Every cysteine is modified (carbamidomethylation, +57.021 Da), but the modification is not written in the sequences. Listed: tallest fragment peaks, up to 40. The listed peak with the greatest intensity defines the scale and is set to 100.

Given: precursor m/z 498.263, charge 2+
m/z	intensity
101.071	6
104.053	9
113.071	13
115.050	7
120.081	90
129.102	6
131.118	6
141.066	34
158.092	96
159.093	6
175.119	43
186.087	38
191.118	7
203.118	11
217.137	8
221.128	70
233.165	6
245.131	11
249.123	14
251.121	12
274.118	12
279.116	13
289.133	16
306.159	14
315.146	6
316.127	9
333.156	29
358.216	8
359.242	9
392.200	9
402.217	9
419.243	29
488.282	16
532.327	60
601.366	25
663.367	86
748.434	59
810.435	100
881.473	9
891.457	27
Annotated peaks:
- 810.435: y6
- 158.092: a2
- 120.081: immonium F
- 663.367: y5
- 532.327: y4
- 175.119: y1
- 186.087: b2
- 419.243: y3
- 333.156: b3
- 289.133: y2-NH3
- 306.159: y2
- 279.116: int FM
- 251.121: int FM-CO
- 245.131: int ML
- 402.217: y3-NH3
- 392.200: int FML
- 316.127: b3-NH3
- 104.053: immonium M
- 881.473: y7
- 217.137: int ML-CO
- 358.216: int MLL
- 315.146: b3-H2O
Top hit: NAFMLLMR - 99%
Calculated mass: 994.5092 Da
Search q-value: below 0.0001
Organism: Homo sapiens
Order taken from the database: none

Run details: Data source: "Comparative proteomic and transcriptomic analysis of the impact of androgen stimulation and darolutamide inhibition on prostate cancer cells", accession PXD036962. Derived from Homo sapiens. Recorded for this sample: strain: VCaP; material: prostate cancer cell line. Proteolysis: trypsin. Mass spectrometer: Q Exactive Plus. Fragmentation method: HCD.